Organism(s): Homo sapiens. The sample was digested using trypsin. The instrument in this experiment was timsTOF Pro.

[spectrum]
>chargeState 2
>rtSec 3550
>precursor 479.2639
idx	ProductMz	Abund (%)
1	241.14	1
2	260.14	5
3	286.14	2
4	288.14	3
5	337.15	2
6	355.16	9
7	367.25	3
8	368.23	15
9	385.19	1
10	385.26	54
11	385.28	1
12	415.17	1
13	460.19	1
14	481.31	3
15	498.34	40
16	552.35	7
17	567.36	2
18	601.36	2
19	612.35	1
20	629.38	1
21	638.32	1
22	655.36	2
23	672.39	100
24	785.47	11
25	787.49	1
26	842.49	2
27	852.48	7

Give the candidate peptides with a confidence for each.
DGLC(pam)IPLR (confidence 0.99)

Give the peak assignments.
672.39 → y5
385.26 → y3
498.34 → y4
368.23 → y3-NH3
785.47 → y6
481.31 → y4-NH3
367.25 → y3-H2O
655.36 → y5-NH3
286.14 → b3
842.49 → y7
460.19 → b4
385.19 → internal-C(pam)IP

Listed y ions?
y3, y4, y5, y6 and y7.

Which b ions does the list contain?
b3 and b4.

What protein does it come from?
Prolow-density lipoprotein receptor-related protein 1 (LRP1, Q07954), residues 1072 to 1079.

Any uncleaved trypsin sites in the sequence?
No missed sites.